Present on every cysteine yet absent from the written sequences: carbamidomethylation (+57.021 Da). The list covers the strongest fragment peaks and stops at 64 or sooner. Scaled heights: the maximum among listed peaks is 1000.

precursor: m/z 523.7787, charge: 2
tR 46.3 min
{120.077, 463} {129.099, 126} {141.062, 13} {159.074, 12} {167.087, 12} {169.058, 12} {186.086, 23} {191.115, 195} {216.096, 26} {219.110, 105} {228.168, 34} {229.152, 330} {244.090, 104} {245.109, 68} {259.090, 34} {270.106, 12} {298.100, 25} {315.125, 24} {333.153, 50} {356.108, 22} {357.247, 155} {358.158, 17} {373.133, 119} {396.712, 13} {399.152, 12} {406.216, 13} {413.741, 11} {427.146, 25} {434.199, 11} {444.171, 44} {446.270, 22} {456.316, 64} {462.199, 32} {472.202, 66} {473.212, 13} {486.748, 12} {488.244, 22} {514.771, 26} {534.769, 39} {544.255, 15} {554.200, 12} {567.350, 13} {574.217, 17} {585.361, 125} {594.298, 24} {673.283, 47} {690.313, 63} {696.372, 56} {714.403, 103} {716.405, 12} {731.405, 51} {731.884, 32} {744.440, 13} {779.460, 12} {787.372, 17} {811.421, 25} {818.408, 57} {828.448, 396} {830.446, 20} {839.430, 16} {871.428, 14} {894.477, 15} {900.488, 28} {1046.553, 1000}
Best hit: FANEEVKPL (99%)
Mods: none; Elemental formula: C48H75N11O15; Backbone bonds with an ion: 6 of 8; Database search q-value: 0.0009; Order taken from the database: F1-A2, P8-L9
Peak assignments: {"191.115": "a2", "219.110": "b2", "229.152": "y2", "333.153": "b3", "357.247": "y3", "358.158": "internal EEV", "373.133": "internal NEE", "406.216": "y7-NH3²⁺", "444.171": "internal ANEE", "456.316": "y4", "462.199": "b4", "472.202": "internal NEEV", "514.771": "prec-H2O²⁺", "567.350": "y5-H2O", "574.217": "b5-NH3", "585.361": "y5", "673.283": "b6-NH3", "690.313": "b6", "714.403": "y6", "811.421": "y7-NH3", "818.408": "b7", "828.448": "y7", "1046.553": "prec"}

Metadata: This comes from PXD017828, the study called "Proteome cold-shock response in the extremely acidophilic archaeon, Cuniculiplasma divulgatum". Material from Cuniculiplasma divulgatum was analysed. Sample details: strain: S5 (JCM 30642T); material: cells; medium: modified DSMZ medium 88. Proteins were proteolysed with trypsin.